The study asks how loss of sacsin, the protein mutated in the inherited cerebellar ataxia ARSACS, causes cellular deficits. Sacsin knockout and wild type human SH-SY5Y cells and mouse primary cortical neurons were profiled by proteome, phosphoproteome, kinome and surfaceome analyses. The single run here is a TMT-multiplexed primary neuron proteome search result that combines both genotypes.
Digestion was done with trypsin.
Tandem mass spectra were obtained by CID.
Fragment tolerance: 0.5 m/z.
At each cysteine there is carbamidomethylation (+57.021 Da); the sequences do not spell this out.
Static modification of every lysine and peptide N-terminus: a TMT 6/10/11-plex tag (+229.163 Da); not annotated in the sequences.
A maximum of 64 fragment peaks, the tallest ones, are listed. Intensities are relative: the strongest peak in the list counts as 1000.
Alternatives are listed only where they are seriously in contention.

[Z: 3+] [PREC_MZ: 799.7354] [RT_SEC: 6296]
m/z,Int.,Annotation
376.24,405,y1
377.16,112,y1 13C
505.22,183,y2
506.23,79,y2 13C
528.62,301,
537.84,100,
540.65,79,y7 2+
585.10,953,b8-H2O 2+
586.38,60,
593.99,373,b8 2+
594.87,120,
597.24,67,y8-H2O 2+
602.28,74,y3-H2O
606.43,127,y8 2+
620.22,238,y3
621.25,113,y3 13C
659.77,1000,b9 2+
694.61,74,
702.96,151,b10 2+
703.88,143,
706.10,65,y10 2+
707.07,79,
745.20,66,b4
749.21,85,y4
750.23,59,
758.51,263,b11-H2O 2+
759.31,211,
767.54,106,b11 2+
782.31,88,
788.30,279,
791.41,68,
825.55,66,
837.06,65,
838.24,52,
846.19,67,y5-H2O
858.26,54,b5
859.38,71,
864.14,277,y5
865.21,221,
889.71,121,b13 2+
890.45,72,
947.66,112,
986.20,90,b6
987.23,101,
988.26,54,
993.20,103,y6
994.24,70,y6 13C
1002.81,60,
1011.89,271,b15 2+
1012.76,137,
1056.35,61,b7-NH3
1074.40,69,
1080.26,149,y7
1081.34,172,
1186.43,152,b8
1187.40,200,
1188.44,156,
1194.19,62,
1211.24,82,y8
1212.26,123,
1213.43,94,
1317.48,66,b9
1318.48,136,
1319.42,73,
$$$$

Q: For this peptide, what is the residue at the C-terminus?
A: Lysine, K.

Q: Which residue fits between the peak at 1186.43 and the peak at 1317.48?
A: The residue mass of methionine (M) is 131.04, which matches the gap of 131.05.

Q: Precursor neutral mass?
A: Take the m/z, subtract 1.00728, multiply what remains by 3, and you get 2396.184 Da.

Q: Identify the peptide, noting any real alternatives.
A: LLCELQSIMSEDEDEK, probability 0.99

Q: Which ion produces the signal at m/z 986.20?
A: m/z 986.20 = b6; the first 6 residues (LLCELQ), charge 1+.

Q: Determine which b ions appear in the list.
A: b4, b5, b6, b8, b9, b10, b11, b13 and b15.